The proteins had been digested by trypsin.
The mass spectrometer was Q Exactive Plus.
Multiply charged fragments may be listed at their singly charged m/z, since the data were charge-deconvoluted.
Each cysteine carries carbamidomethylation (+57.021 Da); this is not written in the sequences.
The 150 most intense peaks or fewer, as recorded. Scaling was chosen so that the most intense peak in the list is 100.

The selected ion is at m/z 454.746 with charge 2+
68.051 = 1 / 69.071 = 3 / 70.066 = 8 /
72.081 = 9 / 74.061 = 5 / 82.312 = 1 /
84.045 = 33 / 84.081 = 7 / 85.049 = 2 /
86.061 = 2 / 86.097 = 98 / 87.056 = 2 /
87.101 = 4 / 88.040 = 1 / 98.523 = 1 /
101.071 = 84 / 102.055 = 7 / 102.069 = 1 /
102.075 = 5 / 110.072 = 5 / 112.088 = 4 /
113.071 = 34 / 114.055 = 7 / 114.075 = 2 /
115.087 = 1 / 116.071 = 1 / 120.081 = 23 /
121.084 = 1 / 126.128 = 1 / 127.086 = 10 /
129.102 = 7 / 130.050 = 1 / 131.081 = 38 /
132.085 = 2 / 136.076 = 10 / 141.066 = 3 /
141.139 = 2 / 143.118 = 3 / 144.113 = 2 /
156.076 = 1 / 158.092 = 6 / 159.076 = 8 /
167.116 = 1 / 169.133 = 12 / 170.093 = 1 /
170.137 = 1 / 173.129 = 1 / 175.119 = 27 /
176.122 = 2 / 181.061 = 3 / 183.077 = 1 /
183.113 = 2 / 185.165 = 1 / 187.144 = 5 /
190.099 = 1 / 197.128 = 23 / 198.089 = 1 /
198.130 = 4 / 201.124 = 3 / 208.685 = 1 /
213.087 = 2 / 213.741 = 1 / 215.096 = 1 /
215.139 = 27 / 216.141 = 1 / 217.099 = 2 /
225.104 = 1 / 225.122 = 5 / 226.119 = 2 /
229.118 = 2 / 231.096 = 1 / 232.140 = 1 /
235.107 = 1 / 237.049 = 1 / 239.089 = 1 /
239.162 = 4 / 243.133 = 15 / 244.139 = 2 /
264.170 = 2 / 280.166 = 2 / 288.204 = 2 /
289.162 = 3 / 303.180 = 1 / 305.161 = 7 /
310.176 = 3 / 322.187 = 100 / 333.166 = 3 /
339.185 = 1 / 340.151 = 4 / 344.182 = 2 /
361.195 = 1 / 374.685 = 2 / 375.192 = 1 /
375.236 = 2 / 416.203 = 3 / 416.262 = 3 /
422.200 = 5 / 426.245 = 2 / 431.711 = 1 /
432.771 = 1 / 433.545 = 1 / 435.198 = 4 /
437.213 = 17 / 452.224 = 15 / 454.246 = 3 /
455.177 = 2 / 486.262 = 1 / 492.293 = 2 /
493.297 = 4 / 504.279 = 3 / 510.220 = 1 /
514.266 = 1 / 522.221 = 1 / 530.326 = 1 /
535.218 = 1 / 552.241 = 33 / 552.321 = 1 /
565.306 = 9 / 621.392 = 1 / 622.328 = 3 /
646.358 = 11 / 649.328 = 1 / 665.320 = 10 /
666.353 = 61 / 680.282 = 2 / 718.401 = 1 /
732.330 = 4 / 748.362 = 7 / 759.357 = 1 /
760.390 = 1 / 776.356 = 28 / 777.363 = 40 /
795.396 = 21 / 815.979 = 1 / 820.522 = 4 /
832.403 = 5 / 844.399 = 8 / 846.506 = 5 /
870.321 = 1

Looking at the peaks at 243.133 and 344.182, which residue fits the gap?
Subtraction gives 101.049, which matches the residue mass of threonine (T) (101.048).

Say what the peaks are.
175.119 -> y1, 289.162 -> y2, 452.224 -> y3, 565.306 -> y4, 666.353 -> y5, 795.396 -> y6, 243.133 -> b2, 344.182 -> b3, 158.092 -> y1-17, 435.198 -> y3-17, 649.328 -> y5-17, 225.122 -> b2-18, 215.139 -> a2, 74.061 -> T immonium, 84.045 -> E-18 immonium, 86.097 -> L/I immonium, 87.056 -> N immonium, 102.055 -> E immonium, 112.088 -> R-17 immonium, 136.076 -> Y immonium, 85.049 -> E-18 immonium isotope, 87.101 -> L/I immonium isotope, 176.122 -> y1 isotope, 216.141 -> a2 isotope, 244.139 -> b2 isotope

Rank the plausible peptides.
IETLYNR (prob. 99%)

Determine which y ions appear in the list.
y1, y2, y3, y4, y5 and y6.